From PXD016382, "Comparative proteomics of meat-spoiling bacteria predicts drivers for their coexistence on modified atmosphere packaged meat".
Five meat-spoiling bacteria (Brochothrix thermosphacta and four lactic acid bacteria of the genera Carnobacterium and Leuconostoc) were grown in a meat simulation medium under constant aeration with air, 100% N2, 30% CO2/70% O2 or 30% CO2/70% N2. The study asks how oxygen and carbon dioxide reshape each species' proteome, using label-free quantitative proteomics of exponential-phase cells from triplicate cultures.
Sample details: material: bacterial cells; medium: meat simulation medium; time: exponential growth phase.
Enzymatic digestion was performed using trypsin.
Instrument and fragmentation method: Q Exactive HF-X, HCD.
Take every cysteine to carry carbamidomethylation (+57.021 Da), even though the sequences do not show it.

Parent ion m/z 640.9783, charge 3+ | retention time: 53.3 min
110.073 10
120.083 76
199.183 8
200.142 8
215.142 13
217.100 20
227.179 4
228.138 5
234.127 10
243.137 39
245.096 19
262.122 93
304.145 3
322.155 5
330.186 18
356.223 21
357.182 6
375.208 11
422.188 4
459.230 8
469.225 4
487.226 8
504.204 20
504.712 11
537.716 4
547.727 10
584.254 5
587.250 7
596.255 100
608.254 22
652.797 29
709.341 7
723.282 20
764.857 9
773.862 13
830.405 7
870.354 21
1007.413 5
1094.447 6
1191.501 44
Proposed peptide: FNIEIIPSHFN(+0.98)GECSR
Reliability: 99%
Other candidates: n/a
PTMs: deamidation on N11 | Elemental formula: C84H125N23O27S | Precursor error: +15.3 ppm | Intensity explained: 89% | Backbone bonds with an ion: 11 of 15 | Order not fixed by the main ion series: F1-N2, G12-E13, C14-R16
Peak identities:
m/z 422.188: y3
m/z 608.254: y5
m/z 723.282: y6
m/z 870.354: y7
m/z 1007.413: y8
m/z 1094.447: y9
m/z 547.727: y9(2+)
m/z 1191.501: y10
m/z 596.255: y10(2+)
m/z 652.797: y11(2+)
m/z 709.341: y12(2+)
m/z 773.862: y13(2+)
m/z 830.405: y14(2+)
m/z 262.122: b2
m/z 375.208: b3
m/z 587.250: y10-H2O(2+)
m/z 764.857: y13-H2O(2+)
m/z 245.096: b2-NH3
m/z 487.226: b4-NH3
m/z 234.127: a2
m/z 199.183: internal II-CO
m/z 200.142: internal NI-CO
m/z 215.142: internal IE-CO
m/z 227.179: internal II
m/z 228.138: internal NI
m/z 243.137: internal IE
m/z 304.145: internal PSH-H2O
m/z 322.155: internal PSH
m/z 356.223: internal IEI
m/z 357.182: internal NIE
m/z 469.225: internal PSHF
m/z 584.254: internal PSHFN(+0.98)
m/z 110.073: imm(H)
m/z 120.083: imm(F)